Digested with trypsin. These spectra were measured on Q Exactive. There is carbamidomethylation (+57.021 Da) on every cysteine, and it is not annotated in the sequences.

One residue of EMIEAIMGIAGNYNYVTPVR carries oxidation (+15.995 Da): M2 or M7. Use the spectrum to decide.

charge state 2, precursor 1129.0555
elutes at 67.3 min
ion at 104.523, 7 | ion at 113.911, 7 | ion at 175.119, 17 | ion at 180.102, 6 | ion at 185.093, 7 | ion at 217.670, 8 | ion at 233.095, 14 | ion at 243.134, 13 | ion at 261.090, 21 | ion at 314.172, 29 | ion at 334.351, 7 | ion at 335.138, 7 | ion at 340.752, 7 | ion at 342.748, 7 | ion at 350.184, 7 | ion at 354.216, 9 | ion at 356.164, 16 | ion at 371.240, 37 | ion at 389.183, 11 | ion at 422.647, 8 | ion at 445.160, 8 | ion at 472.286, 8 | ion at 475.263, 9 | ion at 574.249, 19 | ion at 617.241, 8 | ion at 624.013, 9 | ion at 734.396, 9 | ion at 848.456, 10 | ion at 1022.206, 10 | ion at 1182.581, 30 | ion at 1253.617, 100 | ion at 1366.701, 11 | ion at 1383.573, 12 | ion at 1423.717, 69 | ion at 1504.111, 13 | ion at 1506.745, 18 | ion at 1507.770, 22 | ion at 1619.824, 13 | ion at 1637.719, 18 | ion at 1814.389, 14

ion(s): b2 at 261.090 and b5 at 574.249 | fits: M7 | does not fit: M2. Modified at M7: EMIEAIM(ox)GIAGNYNYVTPVR.

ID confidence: 99%
Peak assignments:
  175.12 y1
  233.10 a2
  243.13 int IE
  261.09 b2
  354.22 y3-17
  356.16 b3-18
  371.24 y3
  389.18 int AIM(ox)G
  472.29 y4
  574.25 b5
  848.46 y7
  1182.58 y10
  1253.62 y11
  1366.70 y12
  1423.72 y13